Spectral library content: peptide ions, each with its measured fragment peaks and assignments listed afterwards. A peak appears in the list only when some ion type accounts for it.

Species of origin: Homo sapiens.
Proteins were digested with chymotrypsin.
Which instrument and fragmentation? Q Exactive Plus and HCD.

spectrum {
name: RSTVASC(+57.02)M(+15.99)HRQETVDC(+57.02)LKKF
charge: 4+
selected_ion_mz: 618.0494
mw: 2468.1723
# Product m/z, I(rel), Ion
110.0713, 0.165, Imm-H
120.0809, 0.439, Imm-F
133.0430, 0.182, Imm-C(cam)
166.0860, 0.196, y1
277.1549, 0.095, y2-NH3
294.1809, 0.473, y2
348.1992, 0.138, y5^2
422.2745, 0.134, y3
444.2563, 0.219, b4
487.2217, 0.216, b12^3
515.2941, 0.190, b5
520.8992, 0.246, b13^3
521.2339, 0.270, b13^3 iso1
553.9253, 0.152, b14^3
592.2731, 0.250, b15^3
602.0516, 0.592, precursor-CH4SO^4
602.3002, 1.000, precursor-CH4SO^4 iso1
613.5469, 0.199, precursor-H2O^4
613.7939, 0.327, precursor-NH3^4
614.0447, 0.352, precursor-NH3^4 iso1
780.8597, 0.122, b13^2
810.4082, 0.261, y6
887.8939, 0.246, b15^2
967.9197, 0.164, b16^2
1024.4469, 0.141, b17^2
}
Certainty: 0.98

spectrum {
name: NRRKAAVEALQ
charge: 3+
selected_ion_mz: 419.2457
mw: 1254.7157
# Product m/z, I(rel), Ion
101.0713, 0.061, Imm-Q
102.0553, 0.053, Imm-E
130.0499, 0.598, y1-NH3
143.1177, 0.010, internal AV-CO
147.0763, 0.654, y1
171.1124, 0.015, internal AV
243.1346, 0.015, y2-NH3
260.1601, 0.044, y2
349.2144, 0.013, b6^2
390.2342, 0.011, b7-NH3^2
398.7479, 0.031, b7^2
454.2630, 0.011, b8-H2O^2
454.7570, 0.028, b8-NH3^2
463.2694, 0.432, b8^2
489.7839, 0.028, b9-H2O^2
490.2745, 0.075, b9-NH3^2
498.7880, 1.000, b9^2
546.3214, 0.015, b10-H2O^2
546.8179, 0.041, b10-NH3^2
555.3298, 0.619, b10^2
979.5441, 0.015, b9-NH3
996.5772, 0.025, b9
}
Certainty: 0.99